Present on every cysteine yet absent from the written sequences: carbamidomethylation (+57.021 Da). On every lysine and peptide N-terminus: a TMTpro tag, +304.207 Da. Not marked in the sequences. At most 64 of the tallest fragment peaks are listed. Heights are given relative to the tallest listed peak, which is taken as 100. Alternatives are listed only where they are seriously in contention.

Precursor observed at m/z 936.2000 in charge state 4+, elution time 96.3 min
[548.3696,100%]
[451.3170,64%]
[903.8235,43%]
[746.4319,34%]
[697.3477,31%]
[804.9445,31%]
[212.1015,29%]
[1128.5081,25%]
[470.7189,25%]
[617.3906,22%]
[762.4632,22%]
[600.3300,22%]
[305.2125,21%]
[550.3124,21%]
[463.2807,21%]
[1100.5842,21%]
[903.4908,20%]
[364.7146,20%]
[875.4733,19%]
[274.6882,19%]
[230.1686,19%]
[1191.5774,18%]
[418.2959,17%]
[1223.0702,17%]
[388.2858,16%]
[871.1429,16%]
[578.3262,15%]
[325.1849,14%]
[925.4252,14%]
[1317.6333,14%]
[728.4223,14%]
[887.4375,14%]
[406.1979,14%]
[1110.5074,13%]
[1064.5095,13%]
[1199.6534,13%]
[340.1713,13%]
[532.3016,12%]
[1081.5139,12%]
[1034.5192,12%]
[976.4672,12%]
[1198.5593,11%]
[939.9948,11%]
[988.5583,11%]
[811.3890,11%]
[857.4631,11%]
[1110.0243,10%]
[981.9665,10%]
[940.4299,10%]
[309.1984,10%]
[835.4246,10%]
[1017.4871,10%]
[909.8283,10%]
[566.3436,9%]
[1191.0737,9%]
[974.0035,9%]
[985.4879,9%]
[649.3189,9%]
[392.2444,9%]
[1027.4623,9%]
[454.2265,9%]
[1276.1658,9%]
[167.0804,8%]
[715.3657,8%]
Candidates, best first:
#1 SASM(ox)NESTPTGITDHIAQGPEPNLEES(ph)PK (near certain)
Modified residues: oxidation on M4 and phosphorylation on S27 | Elemental formula: C142[13C]14H252N37[15N]4O60PS | Theoretical neutral mass: 3740.7738 Da | Cleavages seen: 17 of 28 | Peptide ends: one end was not made by the enzyme
Assignments: {"y1": 451.32, "y2": 548.37, "y2++": 274.69, "y3": 715.37, "y8++": 649.32, "b1": 392.24, "b2": 463.28, "b3": 550.31, "b4": 697.35, "b5": 811.39, "b6": 940.43, "b7": 1027.46, "b8": 1128.51, "b15++": 925.43, "b16++": 981.97, "b17++": 1017.49, "b18++": 1081.51, "b19++": 1110.02, "b21++": 1223.07, "y3-H3PO4": 617.39, "y3-H3PO4++": 309.20, "y4-H3PO4": 746.43, "y5-H3PO4": 875.47, "y6-H3PO4": 988.56, "y8-H3PO4": 1199.65, "y8-H3PO4++": 600.33, "b3-H2O": 532.30, "b8-CH4SO": 1064.51, "b8-H2O": 1110.51, "PN internal": 212.10, "PNL internal": 325.18, "EPNL internal": 454.23, "cleaved tag": 305.21}

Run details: Recorded for this sample: fraction: 1. Enzyme: trypsin. Spectra were acquired by HCD fragmentation.